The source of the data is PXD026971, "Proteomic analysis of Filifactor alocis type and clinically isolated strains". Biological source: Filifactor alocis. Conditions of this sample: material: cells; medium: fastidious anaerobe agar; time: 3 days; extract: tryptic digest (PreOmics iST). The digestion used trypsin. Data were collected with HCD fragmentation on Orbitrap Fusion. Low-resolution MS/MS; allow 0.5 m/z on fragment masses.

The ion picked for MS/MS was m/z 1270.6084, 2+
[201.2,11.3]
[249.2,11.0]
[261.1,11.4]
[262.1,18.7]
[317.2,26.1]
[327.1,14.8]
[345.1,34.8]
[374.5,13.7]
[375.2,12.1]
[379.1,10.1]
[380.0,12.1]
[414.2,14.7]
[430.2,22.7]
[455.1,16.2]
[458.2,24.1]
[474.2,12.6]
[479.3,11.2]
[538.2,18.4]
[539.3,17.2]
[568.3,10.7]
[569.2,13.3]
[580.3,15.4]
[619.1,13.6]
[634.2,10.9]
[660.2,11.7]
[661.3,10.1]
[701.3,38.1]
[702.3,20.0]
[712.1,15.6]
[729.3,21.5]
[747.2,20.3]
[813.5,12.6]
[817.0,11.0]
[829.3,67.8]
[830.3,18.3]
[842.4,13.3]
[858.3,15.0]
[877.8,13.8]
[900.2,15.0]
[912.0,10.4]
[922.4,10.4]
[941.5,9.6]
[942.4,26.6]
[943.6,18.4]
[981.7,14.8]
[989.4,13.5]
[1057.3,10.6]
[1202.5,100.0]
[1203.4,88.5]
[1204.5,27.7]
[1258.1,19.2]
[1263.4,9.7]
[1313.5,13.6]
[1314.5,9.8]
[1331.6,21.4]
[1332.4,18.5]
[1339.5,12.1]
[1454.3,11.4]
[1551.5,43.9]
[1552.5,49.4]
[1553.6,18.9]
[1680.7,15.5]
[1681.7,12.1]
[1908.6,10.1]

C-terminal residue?
K, lysine.

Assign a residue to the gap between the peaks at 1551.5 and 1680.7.
Taking the difference yields 129.2, in agreement with glutamate (E), residue mass 129.0.

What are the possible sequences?
ISSGISSDLEGYEPYIQYYLDK - near certain

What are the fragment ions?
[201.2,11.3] b2
[249.2,11.0] none
[261.1,11.4] none
[262.1,18.7] y2
[317.2,26.1] a4
[327.1,14.8] b4-H2O
[345.1,34.8] b4
[374.5,13.7] none
[375.2,12.1] y3
[379.1,10.1] none
[380.0,12.1] none
[414.2,14.7] none
[430.2,22.7] a5
[455.1,16.2] none
[458.2,24.1] b5
[474.2,12.6] none
[479.3,11.2] none
[538.2,18.4] y4
[539.3,17.2] none
[568.3,10.7] none
[569.2,13.3] none
[580.3,15.4] none
[619.1,13.6] none
[634.2,10.9] none
[660.2,11.7] none
[661.3,10.1] none
[701.3,38.1] y5
[702.3,20.0] y5+i
[712.1,15.6] none
[729.3,21.5] b8-H2O
[747.2,20.3] b8
[813.5,12.6] none
[817.0,11.0] none
[829.3,67.8] y6
[830.3,18.3] y6+i
[842.4,13.3] b9-H2O
[858.3,15.0] none
[877.8,13.8] none
[900.2,15.0] none
[912.0,10.4] none
[922.4,10.4] none
[941.5,9.6] none
[942.4,26.6] y7
[943.6,18.4] y7+i
[981.7,14.8] none
[989.4,13.5] b10
[1057.3,10.6] none
[1202.5,100.0] y9
[1203.4,88.5] y9+i
[1204.5,27.7] none
[1258.1,19.2] none
[1263.4,9.7] none
[1313.5,13.6] y10-H2O
[1314.5,9.8] none
[1331.6,21.4] y10
[1332.4,18.5] y10+i
[1339.5,12.1] none
[1454.3,11.4] none
[1551.5,43.9] y12
[1552.5,49.4] y12+i
[1553.6,18.9] none
[1680.7,15.5] y13
[1681.7,12.1] y13+i
[1908.6,10.1] none

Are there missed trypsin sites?
It has none.